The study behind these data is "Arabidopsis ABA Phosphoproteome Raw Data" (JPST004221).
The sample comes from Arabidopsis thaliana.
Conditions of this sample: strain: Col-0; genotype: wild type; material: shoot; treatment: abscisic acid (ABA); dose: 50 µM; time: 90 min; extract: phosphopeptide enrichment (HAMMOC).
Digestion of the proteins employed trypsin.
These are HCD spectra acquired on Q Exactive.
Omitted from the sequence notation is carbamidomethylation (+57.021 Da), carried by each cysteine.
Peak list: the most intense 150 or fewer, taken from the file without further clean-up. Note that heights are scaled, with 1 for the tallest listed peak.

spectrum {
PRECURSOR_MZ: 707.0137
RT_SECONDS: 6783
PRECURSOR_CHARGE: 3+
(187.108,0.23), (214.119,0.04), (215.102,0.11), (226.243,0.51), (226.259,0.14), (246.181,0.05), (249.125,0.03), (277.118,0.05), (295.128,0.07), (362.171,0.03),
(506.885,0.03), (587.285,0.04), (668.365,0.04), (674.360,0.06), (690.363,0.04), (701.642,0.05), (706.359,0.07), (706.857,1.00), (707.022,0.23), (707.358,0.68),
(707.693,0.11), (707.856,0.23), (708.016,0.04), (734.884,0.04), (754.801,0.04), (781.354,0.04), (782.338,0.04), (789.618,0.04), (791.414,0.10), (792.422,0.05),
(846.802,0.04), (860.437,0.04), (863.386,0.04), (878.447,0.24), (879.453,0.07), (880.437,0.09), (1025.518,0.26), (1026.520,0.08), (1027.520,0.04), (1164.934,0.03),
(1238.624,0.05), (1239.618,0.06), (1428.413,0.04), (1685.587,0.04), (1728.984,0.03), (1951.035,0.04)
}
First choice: DVFESFGVNVFSTSEEVVK
Posterior probability: 99%
Alternatives: none in contention
Modified residues: none
Formula: C96H143N21O33
Monoisotopic mass: 2118.0157 Da
Precursor mass error: +1.7 ppm
Bond coverage: 9 of 18
Order taken from the database: D1-V2, E4-G7, N9-V10, S14-V17, V18-K19
Labelled peaks: {"246.181": "y2", "690.363": "y6", "791.414": "y7", "878.447": "y8", "1025.518": "y9", "1238.624": "y11", "215.102": "b2", "362.171": "b3", "782.338": "b7", "860.437": "y8-H2O", "863.386": "b8-H2O", "187.108": "a2", "214.119": "internal-VN", "249.125": "internal-FE-CO", "277.118": "internal-FE", "792.422": "y7 isotope", "879.453": "y8 isotope", "1026.520": "y9 isotope", "1027.520": "y9 2nd isotope", "1239.618": "y11 isotope"}